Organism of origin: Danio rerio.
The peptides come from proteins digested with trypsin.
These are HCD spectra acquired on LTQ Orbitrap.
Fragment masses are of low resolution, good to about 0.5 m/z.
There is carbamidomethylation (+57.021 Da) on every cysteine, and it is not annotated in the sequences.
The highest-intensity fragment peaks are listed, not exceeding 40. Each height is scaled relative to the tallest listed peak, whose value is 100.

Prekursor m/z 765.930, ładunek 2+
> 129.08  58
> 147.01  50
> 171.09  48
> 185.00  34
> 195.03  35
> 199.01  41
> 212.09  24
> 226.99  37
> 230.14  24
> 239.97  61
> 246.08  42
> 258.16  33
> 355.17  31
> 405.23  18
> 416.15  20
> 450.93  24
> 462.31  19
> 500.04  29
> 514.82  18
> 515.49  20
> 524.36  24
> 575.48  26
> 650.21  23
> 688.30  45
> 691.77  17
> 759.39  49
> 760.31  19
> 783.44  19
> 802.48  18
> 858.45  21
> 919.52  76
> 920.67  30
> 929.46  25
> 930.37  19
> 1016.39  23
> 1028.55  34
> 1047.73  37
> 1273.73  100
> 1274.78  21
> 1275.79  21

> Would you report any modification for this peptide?
Yes. Modification(s): acetylation on the N-terminus.

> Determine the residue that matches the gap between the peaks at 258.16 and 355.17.
Delta = 97.01; match: proline (P) (residue mass 97.05).

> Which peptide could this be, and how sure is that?
[Acetyl]-NTPEKGYLAVAVVK, 0.85

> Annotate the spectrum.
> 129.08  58 a1
> 147.01  50 y1
> 171.09  48 unknown
> 185.00  34 unknown
> 195.03  35 unknown
> 199.01  41 unknown
> 212.09  24 unknown
> 226.99  37 unknown
> 230.14  24 a2
> 239.97  61 b2-H2O
> 246.08  42 y2
> 258.16  33 b2
> 355.17  31 b3
> 405.23  18 unknown
> 416.15  20 y4
> 450.93  24 unknown
> 462.31  19 unknown
> 500.04  29 unknown
> 514.82  18 unknown
> 515.49  20 y5
> 524.36  24 y10^2+
> 575.48  26 unknown
> 650.21  23 unknown
> 688.30  45 y13^2+
> 691.77  17 unknown
> 759.39  49 unknown
> 760.31  19 unknown
> 783.44  19 unknown
> 802.48  18 unknown
> 858.45  21 unknown
> 919.52  76 y9
> 920.67  30 y9 13C
> 929.46  25 unknown
> 930.37  19 unknown
> 1016.39  23 b9
> 1028.55  34 unknown
> 1047.73  37 y10
> 1273.73  100 y12
> 1274.78  21 y12 13C
> 1275.79  21 unknown

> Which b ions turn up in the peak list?
b2, b3 and b9.